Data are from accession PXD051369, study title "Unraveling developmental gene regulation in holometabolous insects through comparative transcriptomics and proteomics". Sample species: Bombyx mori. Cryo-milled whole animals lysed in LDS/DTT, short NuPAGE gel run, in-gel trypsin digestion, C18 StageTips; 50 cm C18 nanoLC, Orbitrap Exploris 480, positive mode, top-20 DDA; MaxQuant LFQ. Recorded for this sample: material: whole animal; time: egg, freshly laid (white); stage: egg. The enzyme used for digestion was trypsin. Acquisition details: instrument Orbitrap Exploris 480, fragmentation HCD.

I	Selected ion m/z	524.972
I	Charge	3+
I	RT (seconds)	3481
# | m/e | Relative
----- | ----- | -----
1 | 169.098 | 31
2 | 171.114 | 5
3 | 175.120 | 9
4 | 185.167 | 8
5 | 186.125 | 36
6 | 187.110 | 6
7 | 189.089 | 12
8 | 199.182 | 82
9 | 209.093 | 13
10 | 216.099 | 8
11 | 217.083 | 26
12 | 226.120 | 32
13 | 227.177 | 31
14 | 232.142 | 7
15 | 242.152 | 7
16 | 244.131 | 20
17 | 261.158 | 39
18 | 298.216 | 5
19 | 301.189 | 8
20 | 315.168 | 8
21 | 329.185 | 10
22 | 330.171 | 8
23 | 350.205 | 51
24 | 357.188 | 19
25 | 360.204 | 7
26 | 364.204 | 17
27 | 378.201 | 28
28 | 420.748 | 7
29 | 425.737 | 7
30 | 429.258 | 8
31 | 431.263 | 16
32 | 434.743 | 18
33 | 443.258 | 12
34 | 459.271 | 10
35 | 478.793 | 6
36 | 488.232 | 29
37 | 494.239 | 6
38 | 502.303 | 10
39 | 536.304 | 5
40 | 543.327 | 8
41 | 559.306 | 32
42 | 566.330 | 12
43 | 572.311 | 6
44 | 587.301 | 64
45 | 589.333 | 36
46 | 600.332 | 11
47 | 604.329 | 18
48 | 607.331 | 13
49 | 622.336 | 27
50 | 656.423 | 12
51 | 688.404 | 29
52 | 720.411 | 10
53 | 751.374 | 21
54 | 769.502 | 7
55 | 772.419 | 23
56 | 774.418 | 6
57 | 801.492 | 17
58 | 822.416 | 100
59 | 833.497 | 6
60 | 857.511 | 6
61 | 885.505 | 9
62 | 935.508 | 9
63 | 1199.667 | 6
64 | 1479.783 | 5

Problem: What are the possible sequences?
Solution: RAEMVK(cam)LVSAGINK, probability 0.90

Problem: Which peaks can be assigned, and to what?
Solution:
587.301 b5
261.158 y2
589.333 y6
559.306 a5
688.404 y7
488.232 b4
378.201 b6-NH3^2+
772.419 b6
244.131 y2-NH3
357.188 b3
434.743 b7-NH3^2+
801.492 y8
431.263 y4
443.258 b7^2+
600.332 b11^2+
502.303 y5
329.185 internal-SAGI
885.505 b7
216.099 internal-SAG
315.168 internal-VSAG
242.152 internal-AGI
572.311 y6-NH3
857.511 a7
1199.667 b11
536.304 b9^2+